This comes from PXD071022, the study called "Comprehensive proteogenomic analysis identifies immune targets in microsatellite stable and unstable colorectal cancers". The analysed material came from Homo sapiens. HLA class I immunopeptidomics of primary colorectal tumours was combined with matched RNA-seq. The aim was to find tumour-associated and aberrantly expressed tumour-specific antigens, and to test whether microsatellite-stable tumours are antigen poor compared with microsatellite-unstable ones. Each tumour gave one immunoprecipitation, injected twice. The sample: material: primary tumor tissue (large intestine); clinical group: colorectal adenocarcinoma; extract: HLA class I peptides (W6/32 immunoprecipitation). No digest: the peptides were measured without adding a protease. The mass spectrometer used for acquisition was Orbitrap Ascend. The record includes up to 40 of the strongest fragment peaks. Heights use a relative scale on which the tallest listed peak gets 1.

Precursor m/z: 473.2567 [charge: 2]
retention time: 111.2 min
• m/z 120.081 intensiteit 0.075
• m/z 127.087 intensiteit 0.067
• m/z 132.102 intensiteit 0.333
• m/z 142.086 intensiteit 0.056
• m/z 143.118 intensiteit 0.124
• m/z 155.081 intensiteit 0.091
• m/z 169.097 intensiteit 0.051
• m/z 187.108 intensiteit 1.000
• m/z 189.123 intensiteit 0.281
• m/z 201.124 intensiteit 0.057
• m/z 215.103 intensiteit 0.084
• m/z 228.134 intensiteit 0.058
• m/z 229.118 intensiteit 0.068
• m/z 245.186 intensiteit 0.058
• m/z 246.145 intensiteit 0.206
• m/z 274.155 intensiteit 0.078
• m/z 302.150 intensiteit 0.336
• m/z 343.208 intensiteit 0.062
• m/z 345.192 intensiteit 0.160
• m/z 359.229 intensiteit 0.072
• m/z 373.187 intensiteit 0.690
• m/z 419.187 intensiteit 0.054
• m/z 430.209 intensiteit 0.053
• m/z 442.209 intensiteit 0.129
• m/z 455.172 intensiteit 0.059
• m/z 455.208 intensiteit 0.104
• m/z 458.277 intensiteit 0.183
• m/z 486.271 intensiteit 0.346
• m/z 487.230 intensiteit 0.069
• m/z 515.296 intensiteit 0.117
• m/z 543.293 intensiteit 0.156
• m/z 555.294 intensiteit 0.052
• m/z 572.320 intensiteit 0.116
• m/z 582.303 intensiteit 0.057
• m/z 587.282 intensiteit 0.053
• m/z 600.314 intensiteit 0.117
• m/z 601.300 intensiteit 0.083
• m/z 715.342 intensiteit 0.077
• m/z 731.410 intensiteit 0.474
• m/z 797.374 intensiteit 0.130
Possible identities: {"DVPGFAIGGL": "99%"}
Modifications: none | Precursor mass error: +2.2 ppm | Share of listed intensity explained: 67% | Backbone bonds with an ion: 5 of 9 | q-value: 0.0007 | Taxon: Homo sapiens | Order not shown by the fragments: D1-V2, P3-A6
Interpreted peaks: y1 +L 132.102, y2 +G 189.123, y3 +G 246.145, y4 +I 359.229, y8 731.410, b2 +DV 215.103, b6 587.282, y3-H2O 228.134, a2 187.108, int(PG-CO) 127.087, int(PG) 155.081, int(PGF) 302.150, int(PGFA) 373.187, int(PGFAI) 486.271, int(PGFAIG) 543.293, immonium F 120.081